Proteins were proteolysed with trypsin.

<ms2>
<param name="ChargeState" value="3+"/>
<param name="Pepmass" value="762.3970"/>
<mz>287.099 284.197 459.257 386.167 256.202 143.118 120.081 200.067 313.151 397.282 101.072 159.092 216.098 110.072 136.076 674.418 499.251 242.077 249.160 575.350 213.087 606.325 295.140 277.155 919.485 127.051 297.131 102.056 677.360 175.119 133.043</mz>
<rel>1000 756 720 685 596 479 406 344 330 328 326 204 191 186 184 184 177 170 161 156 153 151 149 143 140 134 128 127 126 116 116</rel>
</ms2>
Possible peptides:
  [Carbamidomethyl]-DNVISQIPSQVQELAFPGSAK (prob. 35%)
Peak labels: 459.257 (y5), 606.325 (y6), 677.360 (y7), 919.485 (y9), 287.099 (b2), 386.167 (b3), 499.251 (b4), 216.098 (internal-GSA), 295.140 (internal-PSQ-H2O), 313.151 (internal-PSQ), 101.072 (immonium Q), 102.056 (immonium E), 120.081 (immonium F)